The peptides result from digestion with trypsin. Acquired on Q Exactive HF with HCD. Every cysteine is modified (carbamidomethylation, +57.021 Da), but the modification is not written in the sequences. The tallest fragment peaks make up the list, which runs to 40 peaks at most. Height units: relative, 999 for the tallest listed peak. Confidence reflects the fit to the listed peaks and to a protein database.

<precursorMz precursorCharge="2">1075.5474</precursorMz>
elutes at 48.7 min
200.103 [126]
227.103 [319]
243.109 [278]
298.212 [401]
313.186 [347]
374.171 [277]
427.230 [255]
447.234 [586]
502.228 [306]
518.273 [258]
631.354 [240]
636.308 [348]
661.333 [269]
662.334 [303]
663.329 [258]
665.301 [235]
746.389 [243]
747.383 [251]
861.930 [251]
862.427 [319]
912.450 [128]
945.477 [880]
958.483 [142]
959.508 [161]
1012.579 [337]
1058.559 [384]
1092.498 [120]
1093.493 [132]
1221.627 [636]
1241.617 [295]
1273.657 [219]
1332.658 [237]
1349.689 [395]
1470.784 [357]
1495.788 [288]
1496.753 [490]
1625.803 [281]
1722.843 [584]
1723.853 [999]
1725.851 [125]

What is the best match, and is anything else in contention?
  IAKDPEFQYIAQDIAHYK [firm]

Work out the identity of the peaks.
[(200.103, "AQ internal"), (227.103, "PE internal"), (313.186, "IAQ internal"), (374.171, "PEF internal"), (447.234, "y3"), (502.228, "PEFQ internal"), (518.273, "y4"), (631.354, "y5"), (746.389, "y6"), (861.930, "y14(2+)"), (862.427, "y14(2+) isotope"), (912.450, "b8-NH3"), (945.477, "y8"), (1058.559, "y9"), (1221.627, "y10"), (1332.658, "y11-NH3"), (1349.689, "y11"), (1496.753, "y12"), (1625.803, "y13"), (1722.843, "y14"), (1723.853, "y14 isotope")]

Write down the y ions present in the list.
y3, y4, y5, y6, y8, y9, y10, y11, y12, y13 and y14.

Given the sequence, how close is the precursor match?
The m/z calculates to 1075.5495, so the error is -1.9 ppm.